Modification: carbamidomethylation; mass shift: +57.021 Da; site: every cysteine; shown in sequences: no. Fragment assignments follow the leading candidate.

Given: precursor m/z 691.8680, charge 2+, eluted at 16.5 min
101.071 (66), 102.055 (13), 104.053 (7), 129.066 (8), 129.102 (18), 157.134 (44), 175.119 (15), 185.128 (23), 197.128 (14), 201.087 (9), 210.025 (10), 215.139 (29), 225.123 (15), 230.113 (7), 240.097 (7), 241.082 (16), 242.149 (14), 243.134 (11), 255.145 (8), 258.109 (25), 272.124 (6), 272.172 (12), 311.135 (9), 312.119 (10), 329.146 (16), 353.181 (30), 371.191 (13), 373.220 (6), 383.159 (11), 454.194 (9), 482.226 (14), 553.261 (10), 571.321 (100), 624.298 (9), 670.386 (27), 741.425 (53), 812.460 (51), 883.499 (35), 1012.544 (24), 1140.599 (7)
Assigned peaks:
175.12,y1 +R
272.17,y2 +P
373.22,y3 +T
571.32,y5 +PT
670.39,y6 +V
741.43,y7 +A
812.46,y8 +A
883.50,y9 +A
1012.54,y10 +E
1140.60,y11 +Q
243.13,b2 +EL
371.19,b3 +Q
255.15,y2-NH3
225.12,b2-H2O
353.18,b3-H2O
482.23,b4-H2O
553.26,b5-H2O
624.30,b6-H2O
102.06,a1
215.14,a2
197.13,VP internal
201.09,EA internal
230.11,QE-CO internal
240.10,QE-H2O internal
242.15,LQ internal
258.11,QE internal
272.12,EAA internal
311.14,QEA-H2O internal
329.15,QEA internal
101.07,imm Q
Possible peptides: {"ELQEAAAVPTTPR": "99%"}
Modified residues: none | Monoisotopic mass: 1381.7201 Da | Mass error: +0.9 ppm | Source protein: Msx2-interacting protein (SPEN, Q96T58) | Protein positions: 1937-1949 | Protein's organism: Homo sapiens | Order taken from the database: E1-L2, P9-T10

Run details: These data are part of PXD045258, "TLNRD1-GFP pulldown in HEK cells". The biological source of the sample is Homo sapiens. Sample details: strain: HEK293T; material: cell lysate; genotype: transient expression of GFP; treatment: GFP bait (control); medium: DMEM with 10% fetal bovine serum; extract: GFP-Trap pulldown. Peptides were produced with trypsin as the protease. Tandem mass spectra were obtained on Orbitrap Fusion Lumos by means of HCD fragmentation.